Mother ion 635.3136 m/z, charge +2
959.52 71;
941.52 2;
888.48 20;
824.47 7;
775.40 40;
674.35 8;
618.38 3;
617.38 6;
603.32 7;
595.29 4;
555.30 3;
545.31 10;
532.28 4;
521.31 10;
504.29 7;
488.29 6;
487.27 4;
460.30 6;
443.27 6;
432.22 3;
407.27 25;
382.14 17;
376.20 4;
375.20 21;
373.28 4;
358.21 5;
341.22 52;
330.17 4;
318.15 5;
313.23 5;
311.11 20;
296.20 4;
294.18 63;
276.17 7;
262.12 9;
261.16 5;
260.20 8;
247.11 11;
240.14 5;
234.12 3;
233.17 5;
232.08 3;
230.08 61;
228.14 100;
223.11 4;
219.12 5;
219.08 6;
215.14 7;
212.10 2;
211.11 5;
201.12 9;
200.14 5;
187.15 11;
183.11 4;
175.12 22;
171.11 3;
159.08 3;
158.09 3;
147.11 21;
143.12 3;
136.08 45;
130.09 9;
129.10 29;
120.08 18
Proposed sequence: YM(+15.99)ALTELQER - 99%
Theoretical neutral mass: 1268.6071 Da
Mass error: +4.4 ppm
Bonds covered: 7 of 9
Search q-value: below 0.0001
Observed mass: 1268.613 Da
Assigned peaks:
959.52 71 (y8);
941.52 2 (y8-H2O);
888.48 20 (y7);
824.47 7 (none);
775.40 40 (y6);
674.35 8 (y5);
618.38 3 (none);
617.38 6 (none);
603.32 7 (p-CH4SO 2+);
595.29 4 (none);
555.30 3 (none);
545.31 10 (y4);
532.28 4 (b5-CH4SO);
521.31 10 (none);
504.29 7 (none);
488.29 6 (none);
487.27 4 (none);
460.30 6 (none);
443.27 6 (none);
432.22 3 (y3);
407.27 25 (none);
382.14 17 (b3);
376.20 4 (none);
375.20 21 (none);
373.28 4 (none);
358.21 5 (none);
341.22 52 (none);
330.17 4 (none);
318.15 5 (b3-CH4SO);
313.23 5 (none);
311.11 20 (b2);
296.20 4 (none);
294.18 63 (none);
276.17 7 (none);
262.12 9 (none);
261.16 5 (none);
260.20 8 (none);
247.11 11 (b2-CH4SO);
240.14 5 (none);
234.12 3 (none);
233.17 5 (none);
232.08 3 (none);
230.08 61 (none);
228.14 100 (none);
223.11 4 (none);
219.12 5 (none);
219.08 6 (none);
215.14 7 (none);
212.10 2 (none);
211.11 5 (none);
201.12 9 (none);
200.14 5 (none);
187.15 11 (none);
183.11 4 (none);
175.12 22 (y1);
171.11 3 (none);
159.08 3 (none);
158.09 3 (y1-NH3);
147.11 21 (none);
143.12 3 (none);
136.08 45 (Y immonium);
130.09 9 (none);
129.10 29 (none);
120.08 18 (none)

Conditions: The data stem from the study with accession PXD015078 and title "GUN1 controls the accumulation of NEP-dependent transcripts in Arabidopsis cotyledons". The sample was prepared from Arabidopsis thaliana. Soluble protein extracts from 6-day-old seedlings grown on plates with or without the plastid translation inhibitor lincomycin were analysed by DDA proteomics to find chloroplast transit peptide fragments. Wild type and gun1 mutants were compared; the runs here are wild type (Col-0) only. Digestion of the proteins employed trypsin. These spectra were measured on Q Exactive.